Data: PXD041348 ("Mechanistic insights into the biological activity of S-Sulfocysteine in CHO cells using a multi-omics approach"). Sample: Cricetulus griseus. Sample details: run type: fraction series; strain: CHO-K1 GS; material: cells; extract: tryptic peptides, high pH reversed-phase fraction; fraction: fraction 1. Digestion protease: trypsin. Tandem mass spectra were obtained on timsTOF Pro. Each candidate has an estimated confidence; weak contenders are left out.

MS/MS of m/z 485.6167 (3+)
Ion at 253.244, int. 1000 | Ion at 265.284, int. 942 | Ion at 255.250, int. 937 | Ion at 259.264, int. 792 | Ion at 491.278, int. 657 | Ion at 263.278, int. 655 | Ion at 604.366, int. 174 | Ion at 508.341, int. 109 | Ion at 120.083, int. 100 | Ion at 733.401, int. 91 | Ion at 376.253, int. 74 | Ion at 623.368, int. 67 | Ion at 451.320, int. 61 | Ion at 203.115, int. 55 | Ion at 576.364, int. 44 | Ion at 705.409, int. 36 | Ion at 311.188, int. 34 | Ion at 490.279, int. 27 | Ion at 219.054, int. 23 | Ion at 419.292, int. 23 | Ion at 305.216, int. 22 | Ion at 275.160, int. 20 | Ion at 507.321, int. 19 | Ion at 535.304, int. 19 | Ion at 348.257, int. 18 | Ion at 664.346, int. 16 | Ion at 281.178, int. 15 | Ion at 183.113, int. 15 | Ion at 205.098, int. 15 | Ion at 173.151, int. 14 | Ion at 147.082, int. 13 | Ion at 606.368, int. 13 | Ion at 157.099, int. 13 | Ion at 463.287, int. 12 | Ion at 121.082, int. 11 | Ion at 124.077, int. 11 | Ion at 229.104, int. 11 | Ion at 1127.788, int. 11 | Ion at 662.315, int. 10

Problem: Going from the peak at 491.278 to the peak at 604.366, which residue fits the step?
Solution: They sit 113.088 apart, and that matches leucine or isoleucine (L/I) (residue mass 113.084).

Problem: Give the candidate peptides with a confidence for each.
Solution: [TMTpro]-ADIEVDGK[TMTpro] 99%

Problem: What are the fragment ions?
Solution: 305.216 [whole tag]; 348.257 [a1]; 376.253 [b1]; 451.320 [y1]; 463.287 [a2]; 491.278 [b2]; 508.341 [y2]; 576.364 [a3]; 604.366 [b3]; 623.368 [y3]; 705.409 [y4-NH3]; 733.401 [b4]

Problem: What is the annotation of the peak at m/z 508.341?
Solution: The identity of the m/z 508.341 peak is y2: the last 2 residues (GK), charge 1+.

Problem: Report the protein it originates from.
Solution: Transforming protein RhoA-like protein (H671_4g12612, A0A061I739), residues 69 to 76; the same sequence is also encoded elsewhere (other genes: 3).